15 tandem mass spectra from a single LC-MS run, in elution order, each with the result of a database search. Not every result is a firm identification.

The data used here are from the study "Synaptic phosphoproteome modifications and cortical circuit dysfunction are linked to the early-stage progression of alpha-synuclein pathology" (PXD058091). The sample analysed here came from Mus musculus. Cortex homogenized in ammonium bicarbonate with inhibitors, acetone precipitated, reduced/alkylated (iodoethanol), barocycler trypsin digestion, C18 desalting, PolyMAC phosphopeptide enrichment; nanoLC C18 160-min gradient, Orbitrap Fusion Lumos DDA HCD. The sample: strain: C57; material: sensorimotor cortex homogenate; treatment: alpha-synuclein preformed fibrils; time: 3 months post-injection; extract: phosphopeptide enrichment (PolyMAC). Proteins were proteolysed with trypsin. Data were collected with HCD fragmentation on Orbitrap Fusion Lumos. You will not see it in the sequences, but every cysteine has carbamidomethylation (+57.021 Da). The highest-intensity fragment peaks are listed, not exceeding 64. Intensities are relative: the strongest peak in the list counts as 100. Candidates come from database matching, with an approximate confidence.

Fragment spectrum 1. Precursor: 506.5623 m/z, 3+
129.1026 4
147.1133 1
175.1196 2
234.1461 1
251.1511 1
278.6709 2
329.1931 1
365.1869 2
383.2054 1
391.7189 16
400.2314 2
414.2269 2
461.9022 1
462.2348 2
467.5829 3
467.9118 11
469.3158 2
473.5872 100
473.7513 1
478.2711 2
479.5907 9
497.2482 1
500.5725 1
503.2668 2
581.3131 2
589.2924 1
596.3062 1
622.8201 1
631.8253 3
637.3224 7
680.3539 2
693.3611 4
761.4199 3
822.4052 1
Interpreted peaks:
147.1133: y1 +K
234.1461: y2 +S
365.1869: y3 +M
478.2711: y4 +L
693.3611: y6 +SQ
822.4052: y7 +E
462.2348: y8++ +T
129.1026: y1-H2O
497.2482: b5-H3PO4
Match: SRS[Phospho]PSTESQLMSK
Conf.: tentative
Alternatives: S[Phospho]RSPSTESQLMSK [doubtful]; SRSPS[Phospho]TESQLMSK [doubtful]
The fragments leave the site open.
Species: Mus musculus
Neutral mass: 1516.665 Da

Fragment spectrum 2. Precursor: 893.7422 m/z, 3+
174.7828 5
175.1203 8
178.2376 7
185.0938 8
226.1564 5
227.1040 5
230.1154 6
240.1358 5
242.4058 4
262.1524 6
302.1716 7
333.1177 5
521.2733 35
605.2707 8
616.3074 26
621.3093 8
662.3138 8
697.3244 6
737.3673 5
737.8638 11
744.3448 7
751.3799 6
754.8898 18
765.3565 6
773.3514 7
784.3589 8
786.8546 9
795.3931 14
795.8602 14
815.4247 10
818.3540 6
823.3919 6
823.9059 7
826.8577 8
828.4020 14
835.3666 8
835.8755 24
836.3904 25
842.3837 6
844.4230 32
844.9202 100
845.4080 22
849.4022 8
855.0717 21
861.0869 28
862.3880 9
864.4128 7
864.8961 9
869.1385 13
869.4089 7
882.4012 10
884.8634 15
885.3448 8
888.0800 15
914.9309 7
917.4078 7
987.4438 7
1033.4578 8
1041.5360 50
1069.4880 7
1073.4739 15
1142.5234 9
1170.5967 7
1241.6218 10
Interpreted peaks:
175.1203: y1 +R
262.1524: y2 +S
616.3074: y5 +PQE
1041.5360: y9
521.2733: y9++
1170.5967: y10 +E
1241.6218: y11 +A
621.3093: y11++
754.8898: y14++ +PGL
185.0938: b2 +SP
917.4078: b8
1142.5234: y21-H3PO4++
784.3589: b7-H2O
1073.4739: b10-H3PO4
861.0869: parent-H3PO4+++
888.0800: parent-NH3+++
Match: SPLKESCDSS[Phospho]PGLAEPEAKPQESR
Conf.: leaning
Alternatives: SPLKESCDS[Phospho]SPGLAEPEAKPQESR [doubtful]
The fragments leave the site open.
Species: Mus musculus
Neutral mass: 2678.205 Da

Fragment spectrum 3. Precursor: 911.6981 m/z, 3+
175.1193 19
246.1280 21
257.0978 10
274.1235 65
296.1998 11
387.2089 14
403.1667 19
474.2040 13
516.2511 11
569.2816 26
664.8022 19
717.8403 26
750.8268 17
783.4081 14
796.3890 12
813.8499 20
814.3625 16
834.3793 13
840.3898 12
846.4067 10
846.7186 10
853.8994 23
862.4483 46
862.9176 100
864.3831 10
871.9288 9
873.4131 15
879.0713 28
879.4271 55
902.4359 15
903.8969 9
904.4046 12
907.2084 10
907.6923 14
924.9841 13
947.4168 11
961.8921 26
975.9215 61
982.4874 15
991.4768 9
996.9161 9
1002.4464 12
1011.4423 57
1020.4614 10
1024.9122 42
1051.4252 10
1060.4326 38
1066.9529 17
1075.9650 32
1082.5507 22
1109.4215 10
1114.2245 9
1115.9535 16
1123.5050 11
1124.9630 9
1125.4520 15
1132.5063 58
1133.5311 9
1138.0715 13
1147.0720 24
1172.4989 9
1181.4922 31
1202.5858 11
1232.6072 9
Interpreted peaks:
175.1193: y1 +R
569.2816: y5
664.8022: y12++
750.8268: y14++ +GD
961.8921: y18++
1109.4215: y21++ +AGS[Phospho]
274.1235: b2 +IC
387.2089: b3 +L
516.2511: b4 +E
813.8499: y16-H3PO4++
864.3831: y17-H3PO4++
1024.9122: y20-H3PO4++
1060.4326: y21-H3PO4++
1124.9630: y22-H3PO4++
1181.4922: y23-H3PO4++
246.1280: a2
403.1667: internal CLE
474.2040: internal CLEA
Match: ICLEAGS[Phospho]PTGS[Phospho]GDQSSRGEDAEGHR
Conf.: fairly confident
PTMs: phosphorylation on S7 and phosphorylation on S11
Species: Mus musculus
Neutral mass: 2732.072 Da
Order taken from the database: I1-C2, A5-S7, P8-S11, G12-D13, Q14-D20, A21-H24

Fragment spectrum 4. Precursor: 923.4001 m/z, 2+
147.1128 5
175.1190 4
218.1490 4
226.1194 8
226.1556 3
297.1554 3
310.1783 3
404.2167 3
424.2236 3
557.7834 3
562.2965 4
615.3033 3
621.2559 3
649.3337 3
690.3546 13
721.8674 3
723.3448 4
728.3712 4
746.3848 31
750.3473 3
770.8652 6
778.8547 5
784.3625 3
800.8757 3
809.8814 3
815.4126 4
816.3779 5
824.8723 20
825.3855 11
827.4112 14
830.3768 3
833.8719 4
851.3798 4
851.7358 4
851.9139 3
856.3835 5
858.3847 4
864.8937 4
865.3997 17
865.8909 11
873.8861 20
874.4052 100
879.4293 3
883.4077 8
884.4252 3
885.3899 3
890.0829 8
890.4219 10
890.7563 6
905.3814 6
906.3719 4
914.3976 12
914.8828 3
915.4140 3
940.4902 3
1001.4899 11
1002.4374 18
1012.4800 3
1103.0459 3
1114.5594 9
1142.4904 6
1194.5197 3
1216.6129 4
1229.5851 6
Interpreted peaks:
175.1190: y1 +R
562.2965: y6
690.3546: y8 +GA
827.4112: y9 +H
940.4902: y10 +L
1114.5594: y12 +SS
557.7834: y12++
1229.5851: y13 +D
723.3448: y15-H3PO4++
874.4052: parent-H3PO4++
914.8828: parent-NH3++
Match: SSQS[Phospho]FDSSLHGAGSGVSR
Conf.: tentative
Alternatives: S[Phospho]SQSFDSSLHGAGSGVSR [doubtful]; SS[Phospho]QSFDSSLHGAGSGVSR [doubtful]
The fragments leave the site open.
Species: Mus musculus
Neutral mass: 1844.786 Da

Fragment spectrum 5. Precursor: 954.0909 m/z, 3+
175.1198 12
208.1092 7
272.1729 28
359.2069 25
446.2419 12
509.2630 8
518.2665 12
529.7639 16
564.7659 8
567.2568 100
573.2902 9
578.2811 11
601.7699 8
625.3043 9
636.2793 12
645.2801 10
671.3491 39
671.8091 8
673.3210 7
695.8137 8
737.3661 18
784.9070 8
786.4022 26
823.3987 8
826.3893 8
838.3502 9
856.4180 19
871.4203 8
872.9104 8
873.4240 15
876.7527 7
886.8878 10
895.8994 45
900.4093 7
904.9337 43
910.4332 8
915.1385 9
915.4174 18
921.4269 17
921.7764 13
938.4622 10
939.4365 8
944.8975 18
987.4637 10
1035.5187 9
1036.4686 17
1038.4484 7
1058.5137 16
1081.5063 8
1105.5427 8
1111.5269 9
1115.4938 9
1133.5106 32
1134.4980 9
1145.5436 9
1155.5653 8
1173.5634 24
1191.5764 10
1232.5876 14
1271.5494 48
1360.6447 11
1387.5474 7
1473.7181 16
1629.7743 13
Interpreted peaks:
175.1198: y1 +R
272.1729: y2 +P
359.2069: y3 +S
446.2419: y4 +S
671.3491: y6 +PQ
838.3502: y7 +S[Phospho]
1036.4686: y9 +PT
1133.5106: y10 +P
567.2568: y10++
1387.5474: y12 +SS[Phospho]
673.3210: b6
786.4022: b7 +I
873.4240: b8 +S
987.4637: b9 +N
1058.5137: b10 +A
529.7639: b10++
1145.5436: b11 +S
1232.5876: b12 +S
1360.6447: b13 +Q
1473.7181: b14 +L
737.3661: b14++
938.4622: y9-H3PO4
1035.5187: y10-H3PO4
1115.4938: y10-H2O
518.2665: y10-H3PO4++
601.7699: y11-H3PO4++
645.2801: y12-H3PO4++
856.4180: b8-NH3
564.7659: b11-NH3++
671.8091: b13-H2O++
1629.7743: b16-H3PO4
921.4269: parent-H3PO4+++
Match: KQAEDTISNASSQLSS[Phospho]PPTS[Phospho]PQSSPR
Conf.: fairly confident
PTMs: phosphorylation on S16 and phosphorylation on S20
Species: Mus musculus
Neutral mass: 2859.251 Da
Order taken from the database: K1-T6, S15-S16, P18-T19, P21-Q22

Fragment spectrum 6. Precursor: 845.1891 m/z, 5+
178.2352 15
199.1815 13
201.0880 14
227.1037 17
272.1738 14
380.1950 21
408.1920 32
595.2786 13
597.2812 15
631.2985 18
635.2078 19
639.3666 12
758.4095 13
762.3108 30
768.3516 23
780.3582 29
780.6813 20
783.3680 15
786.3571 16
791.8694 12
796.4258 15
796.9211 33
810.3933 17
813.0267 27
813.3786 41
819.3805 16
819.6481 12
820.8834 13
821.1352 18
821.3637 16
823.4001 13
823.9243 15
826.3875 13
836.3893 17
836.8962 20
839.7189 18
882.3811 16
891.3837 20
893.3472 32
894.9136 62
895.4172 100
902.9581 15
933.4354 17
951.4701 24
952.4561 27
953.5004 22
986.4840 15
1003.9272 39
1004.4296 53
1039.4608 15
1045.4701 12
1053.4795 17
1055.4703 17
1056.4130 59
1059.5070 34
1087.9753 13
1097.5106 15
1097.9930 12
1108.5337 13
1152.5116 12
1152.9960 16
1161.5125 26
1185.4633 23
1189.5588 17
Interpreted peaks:
758.4095: y7
894.9136: y15++
1108.5337: y19++
631.2985: b5
408.1920: b7++ +SP
1189.5588: b10 +CTL
595.2786: b10++
1003.9272: b18++
1087.9753: b20-H2O++
895.4172: y15++ isotope
1004.4296: b18++ isotope
Match: [Gln->pyro-Glu]-QRPHESPCTLACDTSGPEVSQIPCRPQPQS[Phospho]PLGSQEK
Conf.: tentative
Neutral mass: 4220.909 Da

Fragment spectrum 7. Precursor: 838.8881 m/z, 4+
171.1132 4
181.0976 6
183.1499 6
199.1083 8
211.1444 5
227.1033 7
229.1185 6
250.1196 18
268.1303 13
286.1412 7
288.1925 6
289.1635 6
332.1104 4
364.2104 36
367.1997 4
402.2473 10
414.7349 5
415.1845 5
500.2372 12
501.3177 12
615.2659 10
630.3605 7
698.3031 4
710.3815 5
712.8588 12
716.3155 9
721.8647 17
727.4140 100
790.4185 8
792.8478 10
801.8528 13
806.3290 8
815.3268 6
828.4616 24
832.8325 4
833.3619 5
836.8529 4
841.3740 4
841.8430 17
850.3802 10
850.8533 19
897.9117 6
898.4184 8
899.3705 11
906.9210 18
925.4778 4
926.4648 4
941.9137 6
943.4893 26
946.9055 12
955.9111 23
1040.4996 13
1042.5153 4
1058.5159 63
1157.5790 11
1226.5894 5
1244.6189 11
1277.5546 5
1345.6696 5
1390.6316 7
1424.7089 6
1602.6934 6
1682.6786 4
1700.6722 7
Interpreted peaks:
289.1635: y2 +NR
402.2473: y3 +L
501.3177: y4 +V
630.3605: y5 +E
727.4140: y6 +P
364.2104: y6++
828.4616: y7 +T
414.7349: y7++
943.4893: y8 +D
1058.5159: y9 +D
1157.5790: y10 +V
1244.6189: y11 +S
1345.6696: y12 +T
721.8647: y13++ +P
229.1185: b2 +LD
286.1412: b3 +G
415.1845: b4 +E
815.3268: b15++
1700.6722: b16 +A
899.3705: b17++ +P
955.9111: b18++ +L
710.3815: y6-NH3
925.4778: y8-H2O
926.4648: y8-NH3
1040.4996: y9-H2O
1424.7089: y13-H2O
712.8588: y13-H2O++
268.1303: b3-H2O
1602.6934: b16-H3PO4
801.8528: b16-H3PO4++
841.8430: b16-H2O++
850.3802: b17-H3PO4++
906.9210: b18-H3PO4++
946.9055: b18-H2O++
171.1132: internal PT-CO
181.0976: internal PT-H2O
183.1499: internal PL-CO
199.1083: internal PT
211.1444: internal PL
227.1033: internal PE
332.1104: internal DSE
500.2372: internal PTSVD
615.2659: internal PTSVDD
Match: LDGETAS[Phospho]DSESRAETAPLPTSVDDTPEVLNR
Conf.: doubtful
Alternatives: LDGETASDS[Phospho]ESRAETAPLPTSVDDTPEVLNR [doubtful]; LDGETASDSES[Phospho]RAETAPLPTSVDDTPEVLNR [doubtful]; LDGET[Phospho]ASDSESRAETAPLPTSVDDTPEVLNR [doubtful]
The fragments leave the site open.
Species: Mus musculus
Neutral mass: 3351.523 Da

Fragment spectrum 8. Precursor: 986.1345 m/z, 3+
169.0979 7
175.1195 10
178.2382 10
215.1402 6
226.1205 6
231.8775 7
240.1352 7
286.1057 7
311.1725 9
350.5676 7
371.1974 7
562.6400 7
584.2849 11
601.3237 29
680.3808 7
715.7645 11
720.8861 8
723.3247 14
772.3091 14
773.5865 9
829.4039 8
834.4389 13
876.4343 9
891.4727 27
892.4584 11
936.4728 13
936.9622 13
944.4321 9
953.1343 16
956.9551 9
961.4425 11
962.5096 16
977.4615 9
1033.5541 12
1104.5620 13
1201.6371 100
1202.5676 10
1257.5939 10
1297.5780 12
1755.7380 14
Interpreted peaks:
175.1195: y1 +R
834.4389: y7
891.4727: y8 +G
962.5096: y9 +A
1033.5541: y10 +A
1104.5620: y11 +A
1201.6371: y12 +P
601.3237: y12++
715.7645: b12++
772.3091: b13++ +L
1755.7380: b15 +LV
723.3247: b13-H3PO4++
829.4039: b15-H3PO4++
169.0979: internal PA
226.1205: internal AGP
240.1352: internal PAA
311.1725: internal PAAA
Match: YAAS[Phospho]DSEPERDELLVPAAAGPYATVQR
Conf.: tentative
Alternatives: YAASDS[Phospho]EPERDELLVPAAAGPYATVQR [doubtful]
The fragments leave the site open.
Species: Mus musculus
Neutral mass: 2955.382 Da

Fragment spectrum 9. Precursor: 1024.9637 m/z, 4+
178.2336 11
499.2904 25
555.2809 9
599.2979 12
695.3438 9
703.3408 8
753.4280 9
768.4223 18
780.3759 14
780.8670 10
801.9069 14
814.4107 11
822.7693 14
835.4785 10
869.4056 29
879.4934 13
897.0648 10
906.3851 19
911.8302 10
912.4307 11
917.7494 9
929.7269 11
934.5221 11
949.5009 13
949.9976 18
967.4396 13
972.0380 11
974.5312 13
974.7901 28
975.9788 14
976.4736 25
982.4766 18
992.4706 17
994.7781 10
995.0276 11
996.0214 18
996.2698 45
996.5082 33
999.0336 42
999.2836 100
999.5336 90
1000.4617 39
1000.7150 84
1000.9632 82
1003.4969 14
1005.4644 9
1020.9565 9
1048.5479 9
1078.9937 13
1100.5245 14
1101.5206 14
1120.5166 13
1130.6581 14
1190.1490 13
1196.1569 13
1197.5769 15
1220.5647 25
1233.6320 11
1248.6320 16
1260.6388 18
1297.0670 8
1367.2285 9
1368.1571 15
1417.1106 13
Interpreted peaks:
555.2809: y4
869.4056: y7 +GQE
982.4766: y8 +L
1197.5769: y10 +SQ
599.2979: y10++
1078.9937: y19++
1220.5647: y21++ +PW
929.7269: b24+++
780.3759: b14-H3PO4++
1000.4617: parent-H3PO4++++
1000.7150: parent-H3PO4++++ isotope
1000.9632: parent-H3PO4++++ 2nd isotope
Match: S[Phospho]ASQDRLEDVTTHHPWPCSTSQDALSQLGQEGWHR
Conf.: doubtful
Alternatives: SASQDRLEDVT[Phospho]THHPWPCSTSQDALSQLGQEGWHR [doubtful]; SASQDRLEDVTT[Phospho]HHPWPCSTSQDALSQLGQEGWHR [doubtful]; SAS[Phospho]QDRLEDVTTHHPWPCSTSQDALSQLGQEGWHR [doubtful]
The fragments leave the site open.
Neutral mass: 4095.826 Da

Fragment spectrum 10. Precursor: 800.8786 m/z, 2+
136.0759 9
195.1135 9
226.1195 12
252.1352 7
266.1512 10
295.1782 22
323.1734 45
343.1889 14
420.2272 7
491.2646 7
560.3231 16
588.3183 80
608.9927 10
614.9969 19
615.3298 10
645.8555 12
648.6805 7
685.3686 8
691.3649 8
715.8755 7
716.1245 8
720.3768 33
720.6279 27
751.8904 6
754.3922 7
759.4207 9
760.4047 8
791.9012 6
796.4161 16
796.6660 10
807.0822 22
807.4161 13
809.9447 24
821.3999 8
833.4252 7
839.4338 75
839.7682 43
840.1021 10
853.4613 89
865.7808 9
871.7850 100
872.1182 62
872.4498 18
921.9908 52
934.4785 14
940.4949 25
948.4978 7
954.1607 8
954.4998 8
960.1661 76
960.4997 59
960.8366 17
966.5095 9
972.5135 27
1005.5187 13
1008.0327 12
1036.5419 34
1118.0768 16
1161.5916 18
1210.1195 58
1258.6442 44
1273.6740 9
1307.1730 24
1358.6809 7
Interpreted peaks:
821.3999: y7
934.4785: y8 +L
1005.5187: y9 +A
751.8904: parent-H3PO4++
Match: T[Phospho]VSDLALQNAFGER
Conf.: tentative
Alternatives: TVS[Phospho]DLALQNAFGER [doubtful]
The fragments leave the site open.
Neutral mass: 1599.743 Da

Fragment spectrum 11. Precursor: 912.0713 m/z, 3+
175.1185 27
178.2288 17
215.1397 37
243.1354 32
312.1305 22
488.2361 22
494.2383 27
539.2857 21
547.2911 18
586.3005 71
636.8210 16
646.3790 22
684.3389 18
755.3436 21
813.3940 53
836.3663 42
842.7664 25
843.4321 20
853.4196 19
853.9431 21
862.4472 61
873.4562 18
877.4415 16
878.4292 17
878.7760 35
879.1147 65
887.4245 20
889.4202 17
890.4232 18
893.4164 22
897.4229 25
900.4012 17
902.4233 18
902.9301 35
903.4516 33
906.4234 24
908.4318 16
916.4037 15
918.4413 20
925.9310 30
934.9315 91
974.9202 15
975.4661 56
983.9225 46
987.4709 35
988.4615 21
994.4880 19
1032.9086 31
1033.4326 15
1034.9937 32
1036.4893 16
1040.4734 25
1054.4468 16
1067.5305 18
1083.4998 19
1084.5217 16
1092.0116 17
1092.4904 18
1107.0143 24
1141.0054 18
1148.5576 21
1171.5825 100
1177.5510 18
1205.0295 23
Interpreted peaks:
175.1185: y1 +R
547.2911: y5
684.3389: y6 +H
918.4413: y8 +SF
975.4661: y9 +G
488.2361: y9++
1171.5825: y11 +PV
586.3005: y11++
636.8210: y12++ +T
1032.9086: y20++
243.1354: b2 +EL
813.3940: y7-H2O
983.9225: y20-H3PO4++
1040.4734: y21-H3PO4++
1141.0054: y23-H3PO4++
539.2857: b5-H2O
215.1397: a2
Match: ELLNSLGGES[Phospho]S[Phospho]GGTTPVGSFHTEAAR
Conf.: tentative
Alternatives: ELLNSLGGESS[Phospho]GGT[Phospho]TPVGSFHTEAAR [doubtful]; ELLNSLGGES[Phospho]SGGT[Phospho]TPVGSFHTEAAR [doubtful]; ELLNSLGGESS[Phospho]GGTT[Phospho]PVGSFHTEAAR [doubtful]
The fragments leave the site open.
Species: Mus musculus
Neutral mass: 2733.192 Da

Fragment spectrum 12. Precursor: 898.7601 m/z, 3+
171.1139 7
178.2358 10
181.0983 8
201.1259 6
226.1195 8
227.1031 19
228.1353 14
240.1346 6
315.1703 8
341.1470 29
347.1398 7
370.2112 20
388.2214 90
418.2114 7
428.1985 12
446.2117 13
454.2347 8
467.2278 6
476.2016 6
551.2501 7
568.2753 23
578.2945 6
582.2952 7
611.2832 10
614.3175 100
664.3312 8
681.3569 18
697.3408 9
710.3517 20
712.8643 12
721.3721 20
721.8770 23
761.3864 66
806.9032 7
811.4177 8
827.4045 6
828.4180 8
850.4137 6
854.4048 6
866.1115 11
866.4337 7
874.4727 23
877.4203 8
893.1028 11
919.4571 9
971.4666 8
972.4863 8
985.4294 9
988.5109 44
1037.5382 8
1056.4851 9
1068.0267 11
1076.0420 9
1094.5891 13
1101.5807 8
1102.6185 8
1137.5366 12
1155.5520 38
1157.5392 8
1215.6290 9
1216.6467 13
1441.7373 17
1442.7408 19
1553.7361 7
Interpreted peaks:
388.2214: y4
614.3175: y6 +PE
761.3864: y7 +F
874.4727: y8 +L
988.5109: y9 +N
1215.6290: y11 +NL
1441.7373: y13 +PE
721.3721: y13++
854.4048: y15++ +S[Phospho]V
171.1139: b2 +AV
228.1353: b3 +G
315.1703: b4 +S
446.2117: b5 +M
370.2112: y4-H2O
664.3312: y12-NH3++
712.8643: y13-NH3++
1076.0420: y22-H3PO4++
428.1985: b5-H2O
697.3408: b8-H2O
1056.4851: b13-H3PO4
1155.5520: b14-H3PO4
418.2114: a5
227.1031: internal PE
341.1470: internal PEN
454.2347: internal PENL
568.2753: internal PENLN
681.3569: internal PENLNL
721.8770: y13++ isotope
1442.7408: y13 isotope
Match: AVGSMPTAGSAGS[Phospho]VPENLNLFPEPGSK
Conf.: tentative
Alternatives: AVGSMPTAGS[Phospho]AGSVPENLNLFPEPGSK [doubtful]; AVGSMPT[Phospho]AGSAGSVPENLNLFPEPGSK [doubtful]
The fragments leave the site open.
Species: Mus musculus
Neutral mass: 2693.258 Da

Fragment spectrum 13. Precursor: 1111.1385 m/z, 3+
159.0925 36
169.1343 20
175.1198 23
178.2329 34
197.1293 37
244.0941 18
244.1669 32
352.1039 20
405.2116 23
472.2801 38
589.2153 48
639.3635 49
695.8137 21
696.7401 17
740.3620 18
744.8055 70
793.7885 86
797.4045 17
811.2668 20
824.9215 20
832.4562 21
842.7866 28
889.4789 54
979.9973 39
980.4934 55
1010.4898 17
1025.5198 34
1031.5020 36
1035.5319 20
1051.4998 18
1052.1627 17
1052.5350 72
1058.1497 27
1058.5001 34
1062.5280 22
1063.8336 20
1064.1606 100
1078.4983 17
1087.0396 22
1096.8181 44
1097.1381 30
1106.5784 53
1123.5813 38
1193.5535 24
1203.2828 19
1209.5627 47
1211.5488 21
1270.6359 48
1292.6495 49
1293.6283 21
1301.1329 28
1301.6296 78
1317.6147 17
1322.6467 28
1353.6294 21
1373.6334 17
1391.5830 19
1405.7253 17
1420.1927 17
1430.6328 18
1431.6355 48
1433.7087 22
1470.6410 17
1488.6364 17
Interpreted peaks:
175.1198: y1 +R
405.2116: y3 +TE
832.4562: y7
889.4789: y8 +G
1052.5350: y9 +Y
1123.5813: y10 +A
1433.7087: y12 +YF
811.2668: b15-NH3++
Match: [Acetyl]-AS[Phospho]SDCEGHAGQEGETFLYFAYGSNLLTER
Conf.: tentative
Alternatives: [Acetyl]-ASS[Phospho]DCEGHAGQEGETFLYFAYGSNLLTER [tentative]
The fragments leave the site open.
Species: Mus musculus
Neutral mass: 3330.394 Da

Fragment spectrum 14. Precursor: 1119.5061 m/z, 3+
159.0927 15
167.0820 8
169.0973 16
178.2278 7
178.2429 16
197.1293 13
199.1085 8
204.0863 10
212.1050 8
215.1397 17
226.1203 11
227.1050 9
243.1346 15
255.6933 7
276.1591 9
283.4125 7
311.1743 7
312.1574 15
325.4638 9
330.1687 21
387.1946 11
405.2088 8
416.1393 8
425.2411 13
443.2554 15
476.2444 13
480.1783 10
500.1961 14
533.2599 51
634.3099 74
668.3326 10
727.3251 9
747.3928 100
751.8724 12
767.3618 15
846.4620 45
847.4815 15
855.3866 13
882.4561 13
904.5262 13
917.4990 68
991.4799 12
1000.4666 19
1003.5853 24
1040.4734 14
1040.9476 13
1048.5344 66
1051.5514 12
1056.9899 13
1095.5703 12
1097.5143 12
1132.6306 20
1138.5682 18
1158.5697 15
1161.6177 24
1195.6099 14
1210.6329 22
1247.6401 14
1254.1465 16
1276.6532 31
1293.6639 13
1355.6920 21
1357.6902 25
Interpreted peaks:
276.1591: y2 +EK
476.2444: y4 +AE
533.2599: y5 +G
634.3099: y6 +T
747.3928: y7 +L
846.4620: y8 +V
917.4990: y9 +A
1048.5344: y10 +M
1161.6177: y11 +L
1276.6532: y12 +D
751.8724: y14++ +PE
243.1346: b2 +LE
330.1687: b3 +S
443.2554: b4 +L
904.5262: b8
1003.5853: b9 +V
1132.6306: b10 +E
1247.6401: b11 +D
1040.9476: b18++
387.1946: y3-H2O
312.1574: b3-H2O
425.2411: b4-H2O
215.1397: a2
199.1085: internal PE-CO
227.1050: internal PE
Match: LESLLGKYVEDTDGS[Phospho]S[Phospho]PEDLMAVLTGAEEK
Conf.: leaning
Alternatives: LESLLGKYVEDT[Phospho]DGSS[Phospho]PEDLMAVLTGAEEK [doubtful]; LESLLGKYVEDT[Phospho]DGS[Phospho]SPEDLMAVLTGAEEK [doubtful]
The fragments leave the site open.
Species: Mus musculus
Neutral mass: 3355.496 Da

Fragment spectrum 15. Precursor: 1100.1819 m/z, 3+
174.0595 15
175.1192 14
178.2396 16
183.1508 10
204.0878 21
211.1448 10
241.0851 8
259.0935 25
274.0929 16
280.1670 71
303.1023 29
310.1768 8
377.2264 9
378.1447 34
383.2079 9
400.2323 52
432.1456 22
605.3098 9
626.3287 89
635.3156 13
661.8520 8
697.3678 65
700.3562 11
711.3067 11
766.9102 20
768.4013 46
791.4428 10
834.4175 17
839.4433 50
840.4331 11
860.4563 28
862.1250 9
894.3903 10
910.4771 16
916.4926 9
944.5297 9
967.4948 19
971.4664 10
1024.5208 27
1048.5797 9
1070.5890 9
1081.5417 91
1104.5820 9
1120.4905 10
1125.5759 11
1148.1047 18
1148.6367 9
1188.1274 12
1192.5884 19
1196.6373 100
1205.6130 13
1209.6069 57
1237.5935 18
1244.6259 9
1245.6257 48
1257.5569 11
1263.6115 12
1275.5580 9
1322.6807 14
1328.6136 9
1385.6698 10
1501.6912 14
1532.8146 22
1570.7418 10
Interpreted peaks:
175.1192: y1 +R
400.2323: y4 +PGA
626.3287: y6 +PE
697.3678: y7 +A
768.4013: y8 +A
839.4433: y9 +A
910.4771: y10 +A
967.4948: y11 +G
1024.5208: y12 +G
1081.5417: y13 +G
1209.6069: y14 +Q
605.3098: y14++
1322.6807: y15 +L
661.8520: y15++
1532.8146: y17 +PL
766.9102: y17++
1245.6257: y26++
1385.6698: y28++ +LS[Phospho]
174.0595: b1 +[Acetyl]-M
303.1023: b2 +E
432.1456: b3 +E
383.2079: y4-NH3
1192.5884: y14-NH3
1148.1047: y25-H3PO4++
1196.6373: y26-H3PO4++
711.3067: b6-H3PO4
1275.5580: b12-H3PO4
183.1508: internal PL-CO
211.1448: internal PL
241.0851: internal EE-H2O
259.0935: internal EE
378.1447: internal PLS[Phospho]
Match: [Acetyl]-MEEPLS[Phospho]PPPESGLLS[Phospho]PLLQGGGAAAAPEPGAR
Conf.: fairly confident
PTMs: acetylation on the N-terminus, phosphorylation on S6 and phosphorylation on S15
Species: Mus musculus
Neutral mass: 3297.524 Da
Order taken from the database: L5-S6, P7-S15, P16-L17, P27-E28, P29-A31